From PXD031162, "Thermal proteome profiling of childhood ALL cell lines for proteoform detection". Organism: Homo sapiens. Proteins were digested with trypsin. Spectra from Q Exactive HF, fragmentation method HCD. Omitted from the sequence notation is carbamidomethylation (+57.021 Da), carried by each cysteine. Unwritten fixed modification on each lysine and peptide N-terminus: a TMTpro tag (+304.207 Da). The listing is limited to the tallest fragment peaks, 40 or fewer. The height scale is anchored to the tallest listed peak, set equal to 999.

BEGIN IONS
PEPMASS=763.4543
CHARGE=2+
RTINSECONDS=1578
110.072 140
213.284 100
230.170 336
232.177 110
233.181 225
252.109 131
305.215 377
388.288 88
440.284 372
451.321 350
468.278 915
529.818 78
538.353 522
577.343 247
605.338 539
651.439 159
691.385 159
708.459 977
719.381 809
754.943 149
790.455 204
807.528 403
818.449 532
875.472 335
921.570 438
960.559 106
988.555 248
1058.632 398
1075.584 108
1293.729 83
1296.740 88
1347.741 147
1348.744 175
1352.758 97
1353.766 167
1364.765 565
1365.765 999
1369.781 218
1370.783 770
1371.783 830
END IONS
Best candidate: YHNVGLSK - near certain
Chemical formula: C57[13C]14H114N14[15N]4O18
Theoretical neutral mass: 1524.8910 Da
Bonds covered: 7 of 7
Observed mass: 1524.894 Da
Peak assignments:
- imm(H), 110.072
- int(HN), 252.109
- cleaved tag, 305.215
- a(1), 440.284
- y(1), 451.321
- b(1), 468.278
- y(7) 2+, 529.818
- y(2), 538.353
- a(2), 577.343
- b(2), 605.338
- y(3), 651.439
- a(3), 691.385
- y(4), 708.459
- b(3), 719.381
- p-NH3 2+, 754.943
- a(4), 790.455
- y(5), 807.528
- b(4), 818.449
- b(5), 875.472
- y(6), 921.570
- a(6), 960.559
- b(6), 988.555
- y(7), 1058.632
- b(7), 1075.584